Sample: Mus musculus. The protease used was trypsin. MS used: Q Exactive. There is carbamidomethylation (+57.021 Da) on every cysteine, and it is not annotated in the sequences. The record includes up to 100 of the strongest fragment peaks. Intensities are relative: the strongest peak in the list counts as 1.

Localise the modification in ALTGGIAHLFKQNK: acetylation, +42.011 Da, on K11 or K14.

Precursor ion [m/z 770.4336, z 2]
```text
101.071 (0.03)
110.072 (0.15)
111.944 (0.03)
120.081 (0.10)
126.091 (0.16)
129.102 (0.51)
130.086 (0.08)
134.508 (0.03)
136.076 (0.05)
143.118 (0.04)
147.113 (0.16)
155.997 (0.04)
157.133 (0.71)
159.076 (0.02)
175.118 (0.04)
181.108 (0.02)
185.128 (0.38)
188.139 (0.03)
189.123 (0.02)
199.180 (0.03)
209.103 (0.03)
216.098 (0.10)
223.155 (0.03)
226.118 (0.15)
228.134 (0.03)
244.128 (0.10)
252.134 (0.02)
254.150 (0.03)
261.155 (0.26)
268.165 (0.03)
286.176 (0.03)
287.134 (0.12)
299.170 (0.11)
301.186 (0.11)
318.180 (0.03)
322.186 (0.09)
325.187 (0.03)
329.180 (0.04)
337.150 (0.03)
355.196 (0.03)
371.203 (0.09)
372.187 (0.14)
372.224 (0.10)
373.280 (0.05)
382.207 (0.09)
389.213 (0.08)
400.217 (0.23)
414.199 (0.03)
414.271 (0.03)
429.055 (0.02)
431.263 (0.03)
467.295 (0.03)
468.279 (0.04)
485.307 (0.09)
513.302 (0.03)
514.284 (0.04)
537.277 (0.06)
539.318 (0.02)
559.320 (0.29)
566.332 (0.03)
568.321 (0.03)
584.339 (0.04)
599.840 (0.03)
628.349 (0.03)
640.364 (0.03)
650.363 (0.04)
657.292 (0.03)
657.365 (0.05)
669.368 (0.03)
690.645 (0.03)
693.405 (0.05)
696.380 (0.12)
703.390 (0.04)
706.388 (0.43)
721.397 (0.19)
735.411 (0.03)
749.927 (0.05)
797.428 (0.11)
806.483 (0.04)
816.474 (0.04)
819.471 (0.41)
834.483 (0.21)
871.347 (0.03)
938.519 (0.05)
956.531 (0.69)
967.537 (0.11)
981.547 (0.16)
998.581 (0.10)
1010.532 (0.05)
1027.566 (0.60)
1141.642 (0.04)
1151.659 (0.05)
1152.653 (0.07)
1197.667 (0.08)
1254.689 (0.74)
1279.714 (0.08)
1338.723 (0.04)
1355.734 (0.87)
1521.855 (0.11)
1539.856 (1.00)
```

The site turns out to be K11: ALTGGIAHLFK[Acetyl]QNK. The ions y1 at 147.113, y2 at 261.155 and b12 at 1279.714 fit K11 and not K14.

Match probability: 99%
Peaks accounted for: y1 (147.11), y2 (261.16), y3 (389.21), y4 (559.32), y5 (706.39), y6 (819.47), y7 (956.53), y8 (1027.57), y8(2+) (514.28), y10 (1197.67), y11 (1254.69), y12 (1355.73), b2 (185.13), b3 (286.18), b5 (400.22), b6 (513.30), b7 (584.34), b8 (721.40), b9 (834.48), b10 (981.55), b11 (1151.66), b12 (1279.71), b12(2+) (640.36), y1-H2O (129.10), y1-NH3 (130.09), y2-NH3 (244.13), y3-H2O (371.20), y3-NH3 (372.19), y8-NH3 (1010.53), y12-NH3 (1338.72), y12-H2O(2+) (669.37), b3-H2O (268.17), b4-H2O (325.19), b5-H2O (382.21), b7-H2O (566.33), b8-H2O (703.39), b9-H2O (816.47), a2 (157.13), a5 (372.22), a6 (485.31), a8 (693.41), a9 (806.48), precursor (1539.86), internal-TG (159.08), internal-AH-CO (181.11), internal-AH (209.10), internal-TGG (216.10), internal-GGI (228.13), internal-K[Acetyl]Q (299.17), internal-FK[Acetyl] (318.18), internal-IAH (322.19), internal-LTGG (329.18), internal-LFK[Acetyl] (431.26), internal-HLFK[Acetyl] (568.32), immonium Q (101.07), immonium H (110.07), immonium F (120.08), immonium K(ac)-NH3 (126.09), immonium K(ac) (143.12), b11 13C (1152.65)